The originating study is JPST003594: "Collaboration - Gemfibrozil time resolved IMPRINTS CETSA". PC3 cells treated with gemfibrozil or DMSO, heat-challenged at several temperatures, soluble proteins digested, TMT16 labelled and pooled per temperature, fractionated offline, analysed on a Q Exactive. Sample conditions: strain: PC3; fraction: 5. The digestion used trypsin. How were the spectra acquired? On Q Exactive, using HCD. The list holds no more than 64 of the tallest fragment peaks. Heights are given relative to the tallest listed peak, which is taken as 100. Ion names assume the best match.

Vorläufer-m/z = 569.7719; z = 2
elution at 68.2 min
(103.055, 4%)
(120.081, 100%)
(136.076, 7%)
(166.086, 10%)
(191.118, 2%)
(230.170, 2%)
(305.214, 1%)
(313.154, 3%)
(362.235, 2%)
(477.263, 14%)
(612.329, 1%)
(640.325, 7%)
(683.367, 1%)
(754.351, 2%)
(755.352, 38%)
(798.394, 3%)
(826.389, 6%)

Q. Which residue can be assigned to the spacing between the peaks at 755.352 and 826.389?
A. The spacing of 71.037 matches alanine (A), whose residue mass is 71.037.

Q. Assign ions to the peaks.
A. 166.09 [y1 +F], 313.15 [y2 +F], 362.24 [b1 +[+304.2071]-G], 477.26 [b2 +D], 640.33 [b3 +Y], 755.35 [b4 +D], 826.39 [b5 +A], 612.33 [a3], 798.39 [a5], 120.08 [imm. F], 136.08 [imm. Y], 305.21 [intact tag]

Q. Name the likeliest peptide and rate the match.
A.
1) [+304.2071]-GDYDAFF | 99%

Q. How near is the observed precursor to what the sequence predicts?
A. The theoretical value, m/z 569.7724, yields a relative error of -1.0 ppm.

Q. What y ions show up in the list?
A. y1 and y2.